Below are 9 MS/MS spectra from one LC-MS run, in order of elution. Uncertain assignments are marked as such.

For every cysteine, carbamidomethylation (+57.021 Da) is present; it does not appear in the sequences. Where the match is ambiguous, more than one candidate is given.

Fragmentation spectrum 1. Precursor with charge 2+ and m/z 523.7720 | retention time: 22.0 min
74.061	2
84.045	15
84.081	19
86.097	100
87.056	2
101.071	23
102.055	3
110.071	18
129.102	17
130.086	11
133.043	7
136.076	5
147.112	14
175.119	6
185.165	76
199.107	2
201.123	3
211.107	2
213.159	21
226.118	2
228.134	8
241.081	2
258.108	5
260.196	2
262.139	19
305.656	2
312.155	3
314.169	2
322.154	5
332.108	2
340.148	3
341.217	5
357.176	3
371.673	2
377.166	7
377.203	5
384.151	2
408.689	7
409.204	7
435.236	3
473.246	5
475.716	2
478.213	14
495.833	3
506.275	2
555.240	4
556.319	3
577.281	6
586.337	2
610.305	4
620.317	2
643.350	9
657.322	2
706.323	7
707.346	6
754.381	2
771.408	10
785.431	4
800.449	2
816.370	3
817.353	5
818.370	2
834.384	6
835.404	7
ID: IVQEVTDDK
Estimated confidence: very high
Share of listed intensity explained: 72%
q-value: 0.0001
Species: Sparus aurata
Labelled peaks:
74.061: T immonium
84.045: E-H2O immonium
84.081: K-NH3 immonium
86.097: L/I immonium
101.071: Q immonium
102.055: E immonium
129.102: y1-H2O
130.086: y1-NH3
147.112: y1
185.165: a2
201.123: internal VT
213.159: b2
228.134: internal VQ
258.108: internal QE
262.139: y2
332.108: internal TDD
341.217: b3
357.176: internal VQE
377.166: y3
408.689: y7-H2O++
478.213: y4
577.281: y5
706.323: y6
816.370: y7-H2O
817.353: y7-NH3
834.384: y7

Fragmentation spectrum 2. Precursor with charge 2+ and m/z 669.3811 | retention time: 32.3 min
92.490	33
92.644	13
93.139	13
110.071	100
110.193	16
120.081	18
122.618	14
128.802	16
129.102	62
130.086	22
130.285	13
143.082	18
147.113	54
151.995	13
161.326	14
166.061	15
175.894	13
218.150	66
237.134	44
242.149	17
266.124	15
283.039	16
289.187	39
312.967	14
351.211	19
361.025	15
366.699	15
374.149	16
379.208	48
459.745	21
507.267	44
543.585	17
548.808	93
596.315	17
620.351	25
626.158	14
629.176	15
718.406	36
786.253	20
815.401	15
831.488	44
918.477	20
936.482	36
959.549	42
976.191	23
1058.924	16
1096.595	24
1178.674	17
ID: AAVHQLTQSLAAK
Estimated confidence: very high
Share of listed intensity explained: 66%
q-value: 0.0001
Species: Sparus aurata
Labelled peaks:
110.071: H immonium
129.102: y1-H2O
130.086: y1-NH3
143.082: b2
147.113: y1
218.150: y2
237.134: internal VH
242.149: b3
266.124: internal HQ
289.187: y3
351.211: a4
379.208: b4
459.745: b9-H2O++
507.267: b5
548.808: y10++
620.351: b6
718.406: y7
831.488: y8
918.477: b9-H2O
936.482: b9
959.549: y9

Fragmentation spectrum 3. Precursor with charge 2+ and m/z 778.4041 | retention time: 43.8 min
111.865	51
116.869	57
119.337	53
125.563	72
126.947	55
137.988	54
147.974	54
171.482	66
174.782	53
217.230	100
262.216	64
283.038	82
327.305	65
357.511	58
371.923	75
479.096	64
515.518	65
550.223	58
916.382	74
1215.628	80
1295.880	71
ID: RPSFDDIFKQFR
Estimated confidence: low
Labelled peaks:
1215.628: y9

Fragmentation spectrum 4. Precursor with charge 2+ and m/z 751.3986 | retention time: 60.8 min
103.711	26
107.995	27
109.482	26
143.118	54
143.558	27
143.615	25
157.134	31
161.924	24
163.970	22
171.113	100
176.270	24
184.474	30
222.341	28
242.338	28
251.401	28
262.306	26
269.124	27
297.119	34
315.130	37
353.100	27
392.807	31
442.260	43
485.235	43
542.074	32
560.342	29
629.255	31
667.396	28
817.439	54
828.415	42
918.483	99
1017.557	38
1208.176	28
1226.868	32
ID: AVADGAVTAADLTQAK
Estimated confidence: high
Share of listed intensity explained: 39%
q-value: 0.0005
Species: Sparus aurata
Labelled peaks:
143.118: a2
171.113: b2
315.130: internal ADGA
485.235: b6
560.342: y5
817.439: y8
918.483: y9
1017.557: y10

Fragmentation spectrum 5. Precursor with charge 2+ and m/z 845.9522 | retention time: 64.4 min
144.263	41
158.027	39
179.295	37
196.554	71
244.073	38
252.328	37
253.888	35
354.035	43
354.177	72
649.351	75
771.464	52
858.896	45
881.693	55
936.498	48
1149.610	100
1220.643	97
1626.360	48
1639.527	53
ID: GGVSAVAGGVSTVGSTVASK
Estimated confidence: low
Labelled peaks:
354.177: b5-H2O
649.351: y7
936.498: y10
1149.610: y13
1220.643: y14

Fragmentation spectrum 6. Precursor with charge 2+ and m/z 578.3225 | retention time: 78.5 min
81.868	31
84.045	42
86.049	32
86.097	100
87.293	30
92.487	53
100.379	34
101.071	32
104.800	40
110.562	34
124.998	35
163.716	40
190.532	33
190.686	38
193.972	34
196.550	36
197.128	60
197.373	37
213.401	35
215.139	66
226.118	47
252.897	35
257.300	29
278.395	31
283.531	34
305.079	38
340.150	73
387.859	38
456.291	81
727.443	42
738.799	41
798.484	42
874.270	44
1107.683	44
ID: ELDATGLPAIR
Estimated confidence: high
Share of listed intensity explained: 31%
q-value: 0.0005
Species: Sparus aurata
Labelled peaks:
84.045: E-H2O immonium
86.097: L/I immonium
215.139: a2
340.150: b3-H2O
456.291: y4
727.443: y7
798.484: y8

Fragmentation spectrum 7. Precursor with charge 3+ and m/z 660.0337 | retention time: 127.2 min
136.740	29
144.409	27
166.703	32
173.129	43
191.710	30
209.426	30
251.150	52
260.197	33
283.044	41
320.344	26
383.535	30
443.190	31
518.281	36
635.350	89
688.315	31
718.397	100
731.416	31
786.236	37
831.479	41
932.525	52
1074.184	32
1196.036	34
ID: LHVDGLPGGSLTLSLEELK
Estimated confidence: high
Share of listed intensity explained: 45%
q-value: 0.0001
Species: Sparus aurata
Labelled peaks:
251.150: b2
260.197: y2
518.281: y4
635.350: b6
718.397: y6
831.479: y7
932.525: y8

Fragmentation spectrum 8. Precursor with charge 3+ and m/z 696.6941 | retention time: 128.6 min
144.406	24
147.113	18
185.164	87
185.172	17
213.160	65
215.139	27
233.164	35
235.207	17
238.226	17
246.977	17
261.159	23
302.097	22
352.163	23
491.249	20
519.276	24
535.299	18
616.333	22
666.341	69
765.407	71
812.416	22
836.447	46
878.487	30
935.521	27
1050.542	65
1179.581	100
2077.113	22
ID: FITEYSQVNAVGLFGSEVK
Estimated confidence: high
Share of listed intensity explained: 28%
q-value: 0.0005
Species: Sparus aurata
Labelled peaks:
147.113: y1
233.164: a2
261.159: b2
491.249: b4
519.276: y5
666.341: y6
836.447: y8
935.521: y9

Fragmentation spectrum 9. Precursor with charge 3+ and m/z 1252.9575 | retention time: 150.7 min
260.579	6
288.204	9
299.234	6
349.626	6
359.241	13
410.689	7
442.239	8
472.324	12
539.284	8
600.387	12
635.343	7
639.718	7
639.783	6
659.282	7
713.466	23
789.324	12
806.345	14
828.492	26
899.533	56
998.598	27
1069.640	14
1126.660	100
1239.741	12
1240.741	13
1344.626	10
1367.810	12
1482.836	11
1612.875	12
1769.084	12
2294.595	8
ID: WATANDFPVENVINDGSTTLEDQLGAVADLQLAIR
Estimated confidence: high
Share of listed intensity explained: 82%
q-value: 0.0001
Species: Sparus aurata
Labelled peaks:
288.204: y2
359.241: y3
472.324: y4
539.284: internal PVENV
600.387: y5
659.282: b6
713.466: y6
789.324: b7-NH3
806.345: b7
828.492: y7
899.533: y8
998.598: y9
1069.640: y10
1126.660: y11
1239.741: y12
1240.741: y12 iso1
1344.626: b12
1367.810: y13
1482.836: y14

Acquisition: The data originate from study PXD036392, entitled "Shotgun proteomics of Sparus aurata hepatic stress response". The analysed material came from Sparus aurata. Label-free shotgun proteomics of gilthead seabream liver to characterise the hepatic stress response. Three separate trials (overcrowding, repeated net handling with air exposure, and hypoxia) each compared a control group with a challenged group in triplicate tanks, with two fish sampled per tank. Recorded for this sample: material: liver; trial: overcrowding; time: 54 days. Proteolytic enzyme: trypsin. Which instrument? Q Exactive.